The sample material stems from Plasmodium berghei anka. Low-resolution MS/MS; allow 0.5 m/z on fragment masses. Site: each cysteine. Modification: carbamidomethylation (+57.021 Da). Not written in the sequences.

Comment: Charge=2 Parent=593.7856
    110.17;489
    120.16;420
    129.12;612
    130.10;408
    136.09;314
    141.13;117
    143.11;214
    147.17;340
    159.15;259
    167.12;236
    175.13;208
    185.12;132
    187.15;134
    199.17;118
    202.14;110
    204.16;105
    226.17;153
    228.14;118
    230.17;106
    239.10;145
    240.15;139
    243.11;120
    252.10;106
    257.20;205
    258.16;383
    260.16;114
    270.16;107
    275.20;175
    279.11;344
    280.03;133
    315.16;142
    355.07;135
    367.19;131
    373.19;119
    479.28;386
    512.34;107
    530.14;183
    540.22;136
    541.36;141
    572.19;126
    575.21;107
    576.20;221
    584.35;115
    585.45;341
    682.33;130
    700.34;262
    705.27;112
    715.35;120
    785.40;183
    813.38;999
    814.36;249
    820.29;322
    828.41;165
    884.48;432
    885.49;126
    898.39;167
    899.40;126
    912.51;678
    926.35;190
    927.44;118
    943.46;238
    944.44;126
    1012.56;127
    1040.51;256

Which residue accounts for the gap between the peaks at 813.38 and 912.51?
The gap equals 99.13 and corresponds to valine (V), which has a residue mass of 99.07.

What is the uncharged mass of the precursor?
Using (m/z − 1.00728) × 2, the mass is 1185.557 Da.

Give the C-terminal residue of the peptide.
That is lysine (K).

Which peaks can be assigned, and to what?
147.17 y1+; 275.20 y2+; 315.16 b2+; 813.38 b8+; 912.51 b9+; 1040.51 b10+; 129.12 y1-H2O+; 257.20 y2-H2O+; 682.33 b6-NH3+; 715.35 b8-H3PO4+; 785.40 a8+; 1012.56 a10+; 120.16 imm. F

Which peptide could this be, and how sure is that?
S[+79.9663]FAQANGGVKK
How sure: 95%

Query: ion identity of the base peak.
mz=813.38; ion=b8+; description=the first 8 residues (SFAQANGG), charge 1+

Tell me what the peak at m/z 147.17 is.
For m/z 147.17, the assignment is y1+: the last residue (K), charge 1+.

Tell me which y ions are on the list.
y1 and y2.